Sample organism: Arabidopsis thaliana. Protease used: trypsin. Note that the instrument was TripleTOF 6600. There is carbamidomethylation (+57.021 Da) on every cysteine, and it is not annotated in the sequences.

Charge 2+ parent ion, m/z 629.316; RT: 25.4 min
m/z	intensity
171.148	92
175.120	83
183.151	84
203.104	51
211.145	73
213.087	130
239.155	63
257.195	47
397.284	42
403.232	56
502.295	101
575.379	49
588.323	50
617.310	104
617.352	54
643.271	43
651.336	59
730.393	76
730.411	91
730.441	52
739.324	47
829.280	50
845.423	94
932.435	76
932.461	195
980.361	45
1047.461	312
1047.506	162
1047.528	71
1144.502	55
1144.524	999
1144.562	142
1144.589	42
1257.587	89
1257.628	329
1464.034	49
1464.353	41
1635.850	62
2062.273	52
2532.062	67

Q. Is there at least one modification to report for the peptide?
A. No.

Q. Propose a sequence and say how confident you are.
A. LPDSDIDVIDR
Confidence: 99%

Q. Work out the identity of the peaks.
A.
m/z 175.120: y1
m/z 403.232: y3
m/z 502.295: y4
m/z 730.411: y6
m/z 845.423: y7
m/z 932.461: y8
m/z 1047.506: y9
m/z 1144.562: y10
m/z 211.145: b2
m/z 183.151: a2

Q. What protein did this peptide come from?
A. Uncharacterized protein T1G12.19 (T1G12.19, Q9CA03), residues 823 to 833 (shared; other genes: 5).